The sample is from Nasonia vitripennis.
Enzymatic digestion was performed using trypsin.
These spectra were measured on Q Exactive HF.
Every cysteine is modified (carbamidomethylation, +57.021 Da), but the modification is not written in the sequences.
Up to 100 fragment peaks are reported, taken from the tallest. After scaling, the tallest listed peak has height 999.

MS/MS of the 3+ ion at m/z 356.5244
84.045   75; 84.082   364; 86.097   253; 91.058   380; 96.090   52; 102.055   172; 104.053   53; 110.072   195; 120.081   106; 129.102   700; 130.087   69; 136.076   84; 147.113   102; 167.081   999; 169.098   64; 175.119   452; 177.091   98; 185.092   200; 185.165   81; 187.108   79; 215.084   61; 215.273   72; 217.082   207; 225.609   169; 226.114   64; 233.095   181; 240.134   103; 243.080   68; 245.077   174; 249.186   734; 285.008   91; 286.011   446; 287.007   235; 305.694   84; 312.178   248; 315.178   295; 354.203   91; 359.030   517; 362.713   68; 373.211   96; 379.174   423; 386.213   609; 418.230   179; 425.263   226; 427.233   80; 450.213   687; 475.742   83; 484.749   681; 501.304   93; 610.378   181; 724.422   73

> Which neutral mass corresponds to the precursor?
1066.551 Da, from (m/z − 1.00728) × 3.

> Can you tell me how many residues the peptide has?
The peptide has 9 residues.

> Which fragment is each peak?
imm. E-H2O (84.045) | imm. K-NH3 (84.082) | imm. L/I (86.097) | imm. E (102.055) | imm. H (110.072) | y1 (175.119) | a2 (187.108) | y5²⁺ (305.694) | y2 (312.178) | y6-NH3²⁺ (354.203) | y6²⁺ (362.713) | y7-H2O²⁺ (418.230) | y3 (425.263) | y7²⁺ (427.233) | y8-H2O²⁺ (475.742) | y8²⁺ (484.749) | y5 (610.378) | y6 (724.422)

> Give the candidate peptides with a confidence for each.
VDENGKIHR [0.99]

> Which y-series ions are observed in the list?
y1, y2, y3, y5, y6, y7 and y8.